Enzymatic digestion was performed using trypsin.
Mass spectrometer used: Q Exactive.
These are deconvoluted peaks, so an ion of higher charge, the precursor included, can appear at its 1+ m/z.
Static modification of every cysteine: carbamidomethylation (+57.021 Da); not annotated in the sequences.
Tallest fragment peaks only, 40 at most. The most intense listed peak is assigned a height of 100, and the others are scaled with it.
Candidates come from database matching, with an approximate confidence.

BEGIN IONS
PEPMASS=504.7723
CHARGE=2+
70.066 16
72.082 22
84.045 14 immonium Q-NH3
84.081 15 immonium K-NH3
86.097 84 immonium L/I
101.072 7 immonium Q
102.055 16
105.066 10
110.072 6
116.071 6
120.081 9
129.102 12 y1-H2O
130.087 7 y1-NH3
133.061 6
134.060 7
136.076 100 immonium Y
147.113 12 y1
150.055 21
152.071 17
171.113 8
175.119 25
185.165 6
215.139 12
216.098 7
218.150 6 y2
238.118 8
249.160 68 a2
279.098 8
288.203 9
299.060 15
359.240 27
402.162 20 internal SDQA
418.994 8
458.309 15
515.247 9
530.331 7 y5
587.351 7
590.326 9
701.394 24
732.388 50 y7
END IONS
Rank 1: YISDQALAK
ID confidence: confident, 98%
Other candidates: -
Modified residues: none
Formula: C45H73N11O15
Theoretical neutral mass: 1007.5288 Da
Mass error: +1.3 ppm
Bonds covered: 4 of 8
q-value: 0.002